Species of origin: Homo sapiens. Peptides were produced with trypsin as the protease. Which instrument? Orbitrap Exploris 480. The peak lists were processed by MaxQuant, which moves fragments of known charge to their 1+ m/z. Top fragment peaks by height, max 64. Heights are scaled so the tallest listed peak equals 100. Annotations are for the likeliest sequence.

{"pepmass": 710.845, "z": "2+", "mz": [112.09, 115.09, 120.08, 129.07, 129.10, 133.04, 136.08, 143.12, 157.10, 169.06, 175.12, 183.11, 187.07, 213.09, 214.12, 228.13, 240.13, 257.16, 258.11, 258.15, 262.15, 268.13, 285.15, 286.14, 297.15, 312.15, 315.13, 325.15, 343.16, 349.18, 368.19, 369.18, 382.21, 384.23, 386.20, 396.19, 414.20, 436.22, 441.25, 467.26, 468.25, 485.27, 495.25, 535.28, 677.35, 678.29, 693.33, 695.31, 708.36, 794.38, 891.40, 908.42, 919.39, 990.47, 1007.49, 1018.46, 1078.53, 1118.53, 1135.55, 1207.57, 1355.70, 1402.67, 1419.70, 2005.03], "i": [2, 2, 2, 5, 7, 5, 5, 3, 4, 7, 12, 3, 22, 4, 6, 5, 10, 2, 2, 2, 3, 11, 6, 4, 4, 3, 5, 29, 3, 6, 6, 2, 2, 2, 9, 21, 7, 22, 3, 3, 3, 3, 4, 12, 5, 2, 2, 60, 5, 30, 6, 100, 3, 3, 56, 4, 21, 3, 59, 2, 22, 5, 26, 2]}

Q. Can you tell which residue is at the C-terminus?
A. Arginine, written R.

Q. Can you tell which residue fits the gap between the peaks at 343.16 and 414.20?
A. The spacing comes out at 71.04. That corresponds to alanine (A), residue mass 71.04.

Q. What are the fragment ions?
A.
112.09  R-NH3 immonium
129.07  internal GA
129.10  internal GV-CO
133.04  C(cam) immonium
157.10  internal GV
169.06  b2-H2O
175.12  y1
187.07  b2
214.12  internal VN
228.13  internal VGA
258.15  a3
262.15  y2
268.13  b3-H2O
285.15  internal AVN
286.14  b3
325.15  b4-H2O
343.16  b4
349.18  y3
384.23  internal AVNV
386.20  a5
396.19  b5-H2O
414.20  b5
436.22  y4
495.25  b6-H2O
535.28  y5
678.29  y6-NH3
695.31  y6
708.36  b8-H2O
794.38  y7
891.40  y8-NH3
908.42  y8
990.47  y9-NH3
1007.49  y9
1078.53  y10
1118.53  y11-NH3
1135.55  y11

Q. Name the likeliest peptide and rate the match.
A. EGVGAVNVC[Carbamidomethyl]VSSSR
Match confidence: high
Close rivals: none close

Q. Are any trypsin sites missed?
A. None were missed.